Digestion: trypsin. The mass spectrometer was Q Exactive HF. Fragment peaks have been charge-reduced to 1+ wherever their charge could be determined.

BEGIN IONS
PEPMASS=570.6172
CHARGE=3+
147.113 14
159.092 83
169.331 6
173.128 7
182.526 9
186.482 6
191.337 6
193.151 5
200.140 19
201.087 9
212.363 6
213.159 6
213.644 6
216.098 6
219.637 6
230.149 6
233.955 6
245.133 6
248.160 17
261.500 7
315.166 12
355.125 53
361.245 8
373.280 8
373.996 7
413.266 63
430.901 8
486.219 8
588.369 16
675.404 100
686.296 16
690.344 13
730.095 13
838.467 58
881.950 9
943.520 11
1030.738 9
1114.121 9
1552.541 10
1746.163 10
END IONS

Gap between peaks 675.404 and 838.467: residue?
Here the gap is 163.063, a match for tyrosine (Y) with its residue mass of 163.063.

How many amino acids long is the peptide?
Residue count: 14.

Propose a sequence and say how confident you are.
EENLAEWYSQVITK
Reliability: confident, 99%

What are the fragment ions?
y1 = 147.11, imm. W = 159.09, int(AE) = 201.09, int(VI) = 213.16, int(SQ) = 216.10, y2-H2O = 230.15, y2 = 248.16, int(SQV) = 315.17, b3-H2O = 355.13, y3 = 361.25, b4 = 486.22, y5 = 588.37, y6 = 675.40, b6 = 686.30, y7 = 838.47

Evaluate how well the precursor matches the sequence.
theoretical_mz=570.6175; error=-0.6 ppm.

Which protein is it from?
Bifunctional glutamate/proline--tRNA ligase (Eprs1, Q8CGC7), residues 1021 to 1034.